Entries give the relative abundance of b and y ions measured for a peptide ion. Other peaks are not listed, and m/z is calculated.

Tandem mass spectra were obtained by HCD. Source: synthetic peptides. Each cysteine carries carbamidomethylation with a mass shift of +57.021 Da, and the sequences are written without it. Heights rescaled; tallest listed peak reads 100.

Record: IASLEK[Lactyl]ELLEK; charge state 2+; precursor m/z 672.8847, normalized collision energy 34
147.11	69	y1
185.13	84	b2
272.16	37	b3
276.16	24	y2
385.24	6	b4
389.24	26	y3
502.32	32	y4
537.31	4	y8^2+
631.37	31	y5
831.48	61	y6
843.45	9	b7
956.53	8	b8
960.52	82	y7
1073.61	33	y8
1160.64	100	y9
1231.68	43	y10

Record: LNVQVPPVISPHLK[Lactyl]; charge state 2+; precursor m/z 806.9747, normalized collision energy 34
110.07	9	imm(H)
228.13	10	b2
455.26	5	b4
469.28	9	y3
554.33	8	b5
566.33	46	y4
653.36	7	y5
865.51	16	y7
962.57	100	y8

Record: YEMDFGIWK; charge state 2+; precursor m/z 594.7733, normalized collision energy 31
147.11	33	y1
252.15	2	y4^2+
293.11	88	b2
325.69	1	y5^2+
333.19	100	y2
424.15	4	b3
446.28	9	y3
503.30	29	y4
539.18	7	b4
650.37	50	y5
743.27	1	b6
765.39	43	y6
856.35	1	b7
896.43	100	y7
1025.48	32	y8
1042.43	1	b8